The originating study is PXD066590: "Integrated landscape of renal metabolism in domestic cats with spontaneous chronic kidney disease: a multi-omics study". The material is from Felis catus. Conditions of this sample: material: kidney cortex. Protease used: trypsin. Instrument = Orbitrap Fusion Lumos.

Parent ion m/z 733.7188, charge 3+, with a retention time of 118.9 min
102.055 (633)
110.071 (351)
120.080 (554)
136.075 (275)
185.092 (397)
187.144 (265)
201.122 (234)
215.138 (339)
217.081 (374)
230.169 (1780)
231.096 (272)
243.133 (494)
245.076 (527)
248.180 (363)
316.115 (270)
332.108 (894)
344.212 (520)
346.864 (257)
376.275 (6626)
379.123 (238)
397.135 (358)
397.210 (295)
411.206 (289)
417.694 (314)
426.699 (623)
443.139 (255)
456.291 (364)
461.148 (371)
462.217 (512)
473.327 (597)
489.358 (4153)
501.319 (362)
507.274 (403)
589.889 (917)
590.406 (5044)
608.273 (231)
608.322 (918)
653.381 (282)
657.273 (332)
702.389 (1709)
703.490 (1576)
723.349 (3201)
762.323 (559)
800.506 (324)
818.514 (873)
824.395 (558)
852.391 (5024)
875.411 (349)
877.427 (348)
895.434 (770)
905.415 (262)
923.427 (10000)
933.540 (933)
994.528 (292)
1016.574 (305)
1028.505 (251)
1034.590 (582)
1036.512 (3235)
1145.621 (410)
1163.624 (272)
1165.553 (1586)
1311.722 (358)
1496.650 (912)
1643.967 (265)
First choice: [+229.1629]-NYTDEAIETDDLTIK[+229.1629] (prob. 0.99)
Modified residues: a TMT 6/10/11-plex tag on the N-terminus and a TMT 6/10/11-plex tag on K15
Molecular formula: C90[13C]8H157N19[15N]2O35
Calculated monoisotopic mass: 2198.1360 Da
Precursor error: -0.7 ppm
Intensity explained: 82%
From protein: Proteasome subunit alpha type (PSMA7, A0ABI7WH12)
Precursor neutral mass: 2198.135 Da
Residues the ladder does not order: none
Fragment matches: 102.055 = imm E, 136.075 = imm Y, 187.144 = int LT-CO, 215.138 = int LT, 217.081 = int TD, 230.169 = whole tag, 231.096 = int ET, 243.133 = int IE, 245.076 = int DE, 316.115 = int DEA, 332.108 = int TDD, 344.212 = b1+, 376.275 = y1+, 461.148 = int ETDD, 489.358 = y2+, 507.274 = b2+, 590.406 = y3+, 608.322 = b3+, 703.490 = y4+, 723.349 = b4+, 800.506 = y5-H2O+, 818.514 = y5+, 824.395 = a5+, 852.391 = b5+, 895.434 = a6+, 905.415 = b6-H2O+, 923.427 = b6+, 933.540 = y6+, 1016.574 = y7-H2O+, 1034.590 = y7+, 1036.512 = b7+, 1145.621 = y8-H2O+, 1163.624 = y8+, 1165.553 = b8+, 1496.650 = b11+